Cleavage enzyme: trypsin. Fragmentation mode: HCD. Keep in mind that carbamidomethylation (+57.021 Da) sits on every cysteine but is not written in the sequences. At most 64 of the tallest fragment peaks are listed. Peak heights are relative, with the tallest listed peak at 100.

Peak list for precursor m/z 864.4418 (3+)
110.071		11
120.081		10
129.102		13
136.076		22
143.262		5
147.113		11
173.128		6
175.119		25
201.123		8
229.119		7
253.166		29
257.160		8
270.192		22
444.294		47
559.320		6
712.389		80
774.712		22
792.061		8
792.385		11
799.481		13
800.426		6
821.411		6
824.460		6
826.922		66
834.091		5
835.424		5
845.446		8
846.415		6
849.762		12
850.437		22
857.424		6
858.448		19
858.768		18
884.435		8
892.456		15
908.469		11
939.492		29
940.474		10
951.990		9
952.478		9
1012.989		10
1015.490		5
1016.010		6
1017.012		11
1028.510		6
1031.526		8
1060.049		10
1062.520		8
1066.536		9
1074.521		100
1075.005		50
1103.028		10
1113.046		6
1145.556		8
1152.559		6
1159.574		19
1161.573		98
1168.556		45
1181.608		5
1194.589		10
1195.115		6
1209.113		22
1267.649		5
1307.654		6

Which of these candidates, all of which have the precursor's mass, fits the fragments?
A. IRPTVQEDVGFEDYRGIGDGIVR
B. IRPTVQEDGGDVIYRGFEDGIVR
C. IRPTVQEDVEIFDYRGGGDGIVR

Result: B, IRPTVQEDGGDVIYRGFEDGIVR. Compare the matched b and y ions: 17 for A, 23 for B and 17 for C.

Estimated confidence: 99%
Ions assigned: 120.081 immonium F; 136.076 immonium Y; 173.128 int(TV-CO); 175.119 y1; 201.123 int(TV); 253.166 b2-NH3; 257.160 y2-NH3; 270.192 b2; 444.294 y4; 559.320 y5; 712.389 y12(2+); 774.712 y21(3+); 824.460 b7; 826.922 y15(2+); 835.424 y7; 850.437 b15(2+); 858.448 parent-H2O(3+); 858.768 parent-NH3(3+); 884.435 y16(2+); 892.456 y8; 939.492 b8; 952.478 b17(2+); 1012.989 y18(2+); 1017.012 b18(2+); 1031.526 y9-NH3; 1062.520 y19(2+); 1074.521 b19(2+); 1103.028 b20(2+); 1113.046 y20(2+); 1152.559 y21-H2O(2+); 1159.574 b21(2+); 1161.573 y21(2+); 1168.556 b11; 1194.589 y10-NH3; 1209.113 b22(2+)